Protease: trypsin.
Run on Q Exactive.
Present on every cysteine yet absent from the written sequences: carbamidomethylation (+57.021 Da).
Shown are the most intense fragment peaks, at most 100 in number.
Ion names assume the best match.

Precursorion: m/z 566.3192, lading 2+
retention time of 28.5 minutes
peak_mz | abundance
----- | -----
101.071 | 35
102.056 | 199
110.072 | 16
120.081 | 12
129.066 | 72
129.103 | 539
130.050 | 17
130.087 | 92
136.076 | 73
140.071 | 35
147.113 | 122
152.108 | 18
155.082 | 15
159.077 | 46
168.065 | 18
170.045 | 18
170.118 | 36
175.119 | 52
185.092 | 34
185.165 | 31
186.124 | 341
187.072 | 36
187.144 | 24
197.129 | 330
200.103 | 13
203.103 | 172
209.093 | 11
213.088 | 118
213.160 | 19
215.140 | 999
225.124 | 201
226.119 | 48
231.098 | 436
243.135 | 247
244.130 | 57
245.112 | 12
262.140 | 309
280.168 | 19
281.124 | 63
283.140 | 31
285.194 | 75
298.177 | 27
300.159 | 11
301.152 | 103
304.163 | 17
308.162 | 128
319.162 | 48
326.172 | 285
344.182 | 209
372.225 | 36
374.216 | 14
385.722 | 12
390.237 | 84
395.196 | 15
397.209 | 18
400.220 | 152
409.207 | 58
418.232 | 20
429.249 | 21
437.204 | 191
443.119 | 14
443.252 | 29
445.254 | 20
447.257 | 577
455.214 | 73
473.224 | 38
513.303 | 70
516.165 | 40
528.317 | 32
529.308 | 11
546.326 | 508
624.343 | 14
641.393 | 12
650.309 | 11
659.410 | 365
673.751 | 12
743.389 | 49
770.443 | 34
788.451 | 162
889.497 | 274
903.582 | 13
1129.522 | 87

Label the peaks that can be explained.
102.06 (a_1); 129.10 (y_1-H2O); 130.09 (y_1-NH3); 147.11 (y_1); 185.17 (internal IV-CO); 186.12 (internal GK); 203.10 (internal TE-CO); 213.09 (internal TE-H2O); 213.16 (internal IV); 215.14 (a_2); 225.12 (b_2-H2O); 231.10 (internal TE); 243.14 (b_2); 244.13 (y_2-H2O); 245.11 (y_2-NH3); 262.14 (y_2); 285.19 (internal VGK); 301.15 (internal GKD); 326.17 (b_3-H2O); 344.18 (b_3); 372.23 (y_3-H2O); 385.72 (y_7-H2O^2); 390.24 (y_3); 400.22 (internal VGKD); 429.25 (y_4-H2O); 443.25 (internal TEIV); 445.25 (y_8^2); 447.26 (y_4); 455.21 (b_4-H2O); 473.22 (b_4); 528.32 (y_5-H2O); 546.33 (y_5); 641.39 (y_6-H2O); 659.41 (y_6); 770.44 (y_7-H2O); 788.45 (y_7); 889.50 (y_8)

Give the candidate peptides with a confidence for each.
ELTEIVGKDK (prob. 99%)